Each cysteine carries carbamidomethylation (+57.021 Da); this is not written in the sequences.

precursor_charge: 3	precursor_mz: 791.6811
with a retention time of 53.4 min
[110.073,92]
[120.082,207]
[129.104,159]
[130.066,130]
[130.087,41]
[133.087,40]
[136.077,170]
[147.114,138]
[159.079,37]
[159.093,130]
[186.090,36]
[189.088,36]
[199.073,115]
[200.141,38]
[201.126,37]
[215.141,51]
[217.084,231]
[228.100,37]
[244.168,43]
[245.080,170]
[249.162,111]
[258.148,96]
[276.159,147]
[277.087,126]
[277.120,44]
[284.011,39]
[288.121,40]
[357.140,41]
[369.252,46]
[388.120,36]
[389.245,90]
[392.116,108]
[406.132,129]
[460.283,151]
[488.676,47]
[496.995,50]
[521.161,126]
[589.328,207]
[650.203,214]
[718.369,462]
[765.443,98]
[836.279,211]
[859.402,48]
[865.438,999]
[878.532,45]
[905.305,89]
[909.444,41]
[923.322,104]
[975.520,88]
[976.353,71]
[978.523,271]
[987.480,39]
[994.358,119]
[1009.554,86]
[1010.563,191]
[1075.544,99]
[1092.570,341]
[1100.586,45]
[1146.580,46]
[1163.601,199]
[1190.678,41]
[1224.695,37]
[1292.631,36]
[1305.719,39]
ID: DEM[Oxidation]EEWSASEANLFEEALEK
Conf.: 0.99
Mods: oxidation on M3
Formula: C101H149N23O41S
Theoretical neutral mass: 2372.0002 Da
Mass error: +9.0 ppm
Bonds covered: 17 of 19
Organism: Homo sapiens
Residues whose order the peaks leave open: D1-E2, S9-E10
What each peak is: 120.082 F immonium, 129.104 y1-18, 130.066 y2-17^2+, 130.087 y1-17, 147.114 y1, 159.079 int SA, 159.093 W immonium, 186.090 int AN, 217.084 a2, 245.080 b2, 258.148 y2-18, 276.159 y2, 277.087 int EM[Oxidation], 277.120 int FE, 288.121 int ASE, 388.120 int EM[Oxidation]E-18, 389.245 y3, 392.116 b3, 406.132 int EM[Oxidation]E, 460.283 y4, 521.161 b4, 589.328 y5, 650.203 b5, 718.369 y6, 836.279 b6, 865.438 y7, 905.305 b7-18, 923.322 b7, 976.353 b8-18, 978.523 y8, 994.358 b8, 1075.544 y9-17, 1092.570 y9, 1146.580 y10-17, 1163.601 y10

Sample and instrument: Taxon: Homo sapiens. The protease used was trypsin. Fragmentation method: HCD.